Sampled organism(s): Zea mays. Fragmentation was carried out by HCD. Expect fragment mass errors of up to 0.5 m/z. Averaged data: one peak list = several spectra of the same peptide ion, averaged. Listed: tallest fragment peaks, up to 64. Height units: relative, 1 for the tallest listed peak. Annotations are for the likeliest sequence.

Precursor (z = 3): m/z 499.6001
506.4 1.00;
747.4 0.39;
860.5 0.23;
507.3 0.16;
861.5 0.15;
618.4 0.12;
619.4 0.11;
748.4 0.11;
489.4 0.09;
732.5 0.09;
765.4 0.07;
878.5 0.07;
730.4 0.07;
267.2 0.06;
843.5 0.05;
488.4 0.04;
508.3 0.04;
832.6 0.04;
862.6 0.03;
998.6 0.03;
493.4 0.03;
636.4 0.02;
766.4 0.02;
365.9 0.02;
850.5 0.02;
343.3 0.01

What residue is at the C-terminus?
Residue: arginine (R).

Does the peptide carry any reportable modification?
No, there is none to report.

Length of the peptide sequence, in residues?
12 residues long.

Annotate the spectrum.
y4+ at 506.4, y5+ at 619.4, y6+ at 732.5, y8+ at 998.6, b5+ at 636.4, b6+ at 765.4, b7+ at 878.5, y4-H2O+ at 488.4, y4-NH3+ at 489.4, y7-H2O+ at 843.5, b6-H2O+ at 747.4, b7-H2O+ at 860.5, b5-H2O+ or b10++ at 618.4, y4+ iso1 at 507.3, b6-H2O+ iso1 at 748.4, b6+ iso1 at 766.4

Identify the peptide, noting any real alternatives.
EQQLHELIPFSR - 99%